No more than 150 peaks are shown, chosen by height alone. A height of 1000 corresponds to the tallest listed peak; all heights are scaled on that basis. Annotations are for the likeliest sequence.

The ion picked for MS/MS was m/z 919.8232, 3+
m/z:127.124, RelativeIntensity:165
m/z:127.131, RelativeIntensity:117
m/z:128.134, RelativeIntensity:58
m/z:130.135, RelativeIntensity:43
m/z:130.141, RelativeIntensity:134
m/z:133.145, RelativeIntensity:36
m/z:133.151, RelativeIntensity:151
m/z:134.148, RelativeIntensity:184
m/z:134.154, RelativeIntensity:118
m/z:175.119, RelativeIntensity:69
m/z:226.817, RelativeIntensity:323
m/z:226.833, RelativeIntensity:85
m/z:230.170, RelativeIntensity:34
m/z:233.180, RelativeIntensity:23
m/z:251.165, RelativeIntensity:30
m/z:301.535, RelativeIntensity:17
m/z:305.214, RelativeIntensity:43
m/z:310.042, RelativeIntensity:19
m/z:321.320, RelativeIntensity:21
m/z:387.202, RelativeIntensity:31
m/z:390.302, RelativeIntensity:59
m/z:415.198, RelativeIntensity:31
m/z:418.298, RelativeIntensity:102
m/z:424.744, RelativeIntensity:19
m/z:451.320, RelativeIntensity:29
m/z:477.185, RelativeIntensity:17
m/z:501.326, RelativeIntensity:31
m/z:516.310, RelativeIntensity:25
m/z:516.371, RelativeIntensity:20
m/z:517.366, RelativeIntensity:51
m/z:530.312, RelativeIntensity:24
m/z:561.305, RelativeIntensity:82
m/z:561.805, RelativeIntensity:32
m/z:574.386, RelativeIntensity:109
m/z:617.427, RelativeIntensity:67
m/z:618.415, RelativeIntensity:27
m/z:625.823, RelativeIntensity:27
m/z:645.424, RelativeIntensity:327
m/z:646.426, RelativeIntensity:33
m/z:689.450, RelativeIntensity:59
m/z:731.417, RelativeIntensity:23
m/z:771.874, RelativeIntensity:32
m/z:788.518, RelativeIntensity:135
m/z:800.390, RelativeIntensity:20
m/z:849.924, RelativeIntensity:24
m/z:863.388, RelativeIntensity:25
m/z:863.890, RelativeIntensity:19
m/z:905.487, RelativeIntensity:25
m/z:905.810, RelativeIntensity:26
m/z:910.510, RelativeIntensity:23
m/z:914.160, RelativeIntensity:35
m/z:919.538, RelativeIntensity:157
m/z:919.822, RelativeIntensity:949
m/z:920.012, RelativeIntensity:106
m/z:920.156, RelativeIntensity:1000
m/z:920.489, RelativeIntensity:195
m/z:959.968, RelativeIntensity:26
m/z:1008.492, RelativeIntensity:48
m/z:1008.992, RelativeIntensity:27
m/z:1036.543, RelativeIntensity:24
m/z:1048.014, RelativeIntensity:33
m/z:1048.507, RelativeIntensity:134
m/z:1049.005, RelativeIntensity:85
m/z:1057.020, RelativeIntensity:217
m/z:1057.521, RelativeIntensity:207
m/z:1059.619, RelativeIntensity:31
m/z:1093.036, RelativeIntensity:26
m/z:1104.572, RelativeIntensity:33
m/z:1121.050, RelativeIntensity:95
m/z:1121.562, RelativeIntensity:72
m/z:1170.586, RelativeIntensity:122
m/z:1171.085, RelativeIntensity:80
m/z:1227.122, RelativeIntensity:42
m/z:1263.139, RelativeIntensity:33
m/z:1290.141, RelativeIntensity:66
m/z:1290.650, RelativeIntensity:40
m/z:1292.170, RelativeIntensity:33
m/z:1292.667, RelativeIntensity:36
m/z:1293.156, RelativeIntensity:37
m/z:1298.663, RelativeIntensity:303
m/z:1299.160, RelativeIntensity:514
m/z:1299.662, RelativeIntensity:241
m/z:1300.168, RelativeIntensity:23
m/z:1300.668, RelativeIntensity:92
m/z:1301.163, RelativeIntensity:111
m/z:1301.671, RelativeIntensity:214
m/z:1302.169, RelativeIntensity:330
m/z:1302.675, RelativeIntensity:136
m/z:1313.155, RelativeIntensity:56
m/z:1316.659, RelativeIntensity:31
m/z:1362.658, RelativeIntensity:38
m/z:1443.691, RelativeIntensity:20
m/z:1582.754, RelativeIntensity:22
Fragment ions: reporter ion 127.124, reporter ion 127.131, reporter ion 128.134, reporter ion 130.135, reporter ion 130.141, reporter ion 133.145, reporter ion 133.151, reporter ion 134.148, reporter ion 134.154, y1 175.119, y4++ 251.165, whole tag 305.214, a1 390.302, int. PPGY 415.198, b1 418.298, y4 501.326, b2 517.366, y10++ 561.305, y10++ iso1 561.805, b3 574.386, a4 617.427, y11++ 625.823, b4 645.424, b4 iso1 646.426, y6 731.417, y13++ 771.874, y14++ 800.390, y15++ 849.924, precursor+++ 919.822, precursor+++ iso1 920.156, precursor+++ iso2 920.489, y17++ 959.968, y18++ 1008.492, y18++ iso1 1008.992, y19-H2O++ 1048.014, y19-NH3++ 1048.507, y19-NH3++ iso1 1049.005, y19++ 1057.020, y19++ iso1 1057.521, b8 1059.619, y10-NH3 1104.572, y21++ 1121.050, y21++ iso1 1121.562, y22++ 1170.586, y22++ iso1 1171.085, b22++ 1292.170, b22++ iso1 1292.667, y12-NH3 1362.658, y14-NH3 1582.754
Proposed sequence: (+304.21)-LVGAPPGYVGYEEGGYLTEAVRR [secure]
Modified residues: a TMTpro tag on the N-terminus
Formula: C119[13C]7H194N30[15N]2O37
Mass error: +0.7 ppm
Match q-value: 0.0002
Precursor neutral mass: 2756.448 Da
Stretches of unproven order: G7-Y8, Y11-E12, G14-L17, T18-E19, A20-R22

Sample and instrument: Proteins were subjected to digestion with trypsin. The instrument was Orbitrap Fusion Lumos.